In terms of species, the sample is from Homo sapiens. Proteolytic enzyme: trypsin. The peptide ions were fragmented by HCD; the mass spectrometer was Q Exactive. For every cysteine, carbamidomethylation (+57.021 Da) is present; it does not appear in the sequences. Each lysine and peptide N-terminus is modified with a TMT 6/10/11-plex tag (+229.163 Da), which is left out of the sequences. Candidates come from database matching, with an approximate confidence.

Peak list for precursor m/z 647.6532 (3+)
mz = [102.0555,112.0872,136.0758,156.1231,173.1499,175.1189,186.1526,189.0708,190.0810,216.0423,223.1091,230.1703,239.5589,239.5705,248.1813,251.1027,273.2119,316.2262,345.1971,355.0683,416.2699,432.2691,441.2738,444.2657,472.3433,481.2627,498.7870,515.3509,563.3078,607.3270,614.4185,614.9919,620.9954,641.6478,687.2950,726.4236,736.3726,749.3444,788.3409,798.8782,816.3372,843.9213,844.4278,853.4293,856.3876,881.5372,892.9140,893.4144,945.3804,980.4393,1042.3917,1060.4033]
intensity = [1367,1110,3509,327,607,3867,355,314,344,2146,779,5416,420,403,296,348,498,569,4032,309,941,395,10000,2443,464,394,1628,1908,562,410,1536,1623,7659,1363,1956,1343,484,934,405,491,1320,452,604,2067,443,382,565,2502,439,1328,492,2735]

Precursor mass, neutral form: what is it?
Using (m/z − 1.00728) × 3, the mass is 1939.938 Da.

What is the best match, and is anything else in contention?
DVY[+79.9663]EEDSYVKR 0.99

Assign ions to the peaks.
- 102.0555: Imm-E
- 112.0872: Imm-R-NH3
- 136.0758: Imm-Y
- 175.1189: y(1)
- 216.0423: Imm-Y(ph)
- 223.1091: internal SY-CO
- 230.1703: tag ion
- 251.1027: internal SY
- 316.2262: y(3)++
- 345.1971: b(1)
- 416.2699: a(2)
- 432.2691: y(5)-H2O++
- 441.2738: y(5)++
- 444.2657: b(2)
- 498.7870: y(6)++
- 515.3509: y(2)-NH3
- 563.3078: y(7)++
- 614.4185: y(3)-NH3
- 614.9919: parent-H3PO4+++
- 641.6478: parent-H2O+++
- 687.2950: b(3)
- 749.3444: y(9)++
- 788.3409: a(4)
- 798.8782: y(10)++
- 816.3372: b(4)
- 881.5372: y(5)
- 945.3804: b(5)
- 1042.3917: b(6)-H2O
- 1060.4033: b(6)

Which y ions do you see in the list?
y1, y3, y5, y6, y7, y9 and y10.

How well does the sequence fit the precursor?
Compared with the calculated m/z (647.6517), the error amounts to +2.2 ppm.